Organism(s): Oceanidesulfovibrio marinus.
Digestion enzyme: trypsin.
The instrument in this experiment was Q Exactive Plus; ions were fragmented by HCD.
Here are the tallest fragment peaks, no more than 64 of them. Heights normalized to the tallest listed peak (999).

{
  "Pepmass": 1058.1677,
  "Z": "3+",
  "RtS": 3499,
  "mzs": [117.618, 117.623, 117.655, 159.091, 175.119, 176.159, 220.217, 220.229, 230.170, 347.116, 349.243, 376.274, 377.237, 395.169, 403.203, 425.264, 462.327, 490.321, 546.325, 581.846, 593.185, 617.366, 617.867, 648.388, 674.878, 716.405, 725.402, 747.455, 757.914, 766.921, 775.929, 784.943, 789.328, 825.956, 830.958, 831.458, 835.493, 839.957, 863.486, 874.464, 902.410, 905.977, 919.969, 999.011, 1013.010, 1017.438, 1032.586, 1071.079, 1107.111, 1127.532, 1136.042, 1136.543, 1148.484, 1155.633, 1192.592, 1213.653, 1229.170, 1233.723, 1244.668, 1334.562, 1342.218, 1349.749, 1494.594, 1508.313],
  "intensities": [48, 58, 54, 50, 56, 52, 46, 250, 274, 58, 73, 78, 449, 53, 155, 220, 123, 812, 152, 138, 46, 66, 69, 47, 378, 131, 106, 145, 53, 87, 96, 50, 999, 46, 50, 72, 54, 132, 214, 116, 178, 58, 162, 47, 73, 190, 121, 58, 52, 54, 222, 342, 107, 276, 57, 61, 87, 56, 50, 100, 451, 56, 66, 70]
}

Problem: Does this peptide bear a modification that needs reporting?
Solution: Yes, specifically a TMT 6/10/11-plex tag on the N-terminus, a TMT 6/10/11-plex tag on K1, carbamidomethylation on C12 and carbamidomethylation on C18.

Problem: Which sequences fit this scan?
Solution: [TMT6plex]-K[TMT6plex]FDIEAADTTQC[Carbamidomethyl]WMDIPC[Carbamidomethyl]EGGNR, almost certain, 99%

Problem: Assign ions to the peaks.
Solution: y1 = 175.119; y4 = 403.203; y7 = 789.328; y7(2+) = 395.169; y8 = 902.410; y9 = 1017.438; y10 = 1148.484; y11 = 1334.562; y12 = 1494.594; b3(2+) = 425.264; b5(2+) = 546.325; b6(2+) = 581.846; b7 = 1233.723; b7(2+) = 617.366; b8(2+) = 674.878; b9(2+) = 725.402; b10(2+) = 775.929; b11(2+) = 839.957; b12(2+) = 919.969; b13(2+) = 1013.010; b15(2+) = 1136.042; b16(2+) = 1192.592; b9-18(2+) = 716.405; b10-18(2+) = 766.921; b11-18(2+) = 830.958; b15-17(2+) = 1127.532; int(C[Carbamidomethyl]W) = 347.116; int(C[Carbamidomethyl]WMD) = 593.185; immonium W = 159.091; cleaved tag = 230.170; b7(2+)+i = 617.867; b11-18(2+)+i = 831.458; b15(2+)+i = 1136.543

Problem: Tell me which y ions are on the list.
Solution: y1, y4, y7, y8, y9, y10, y11 and y12.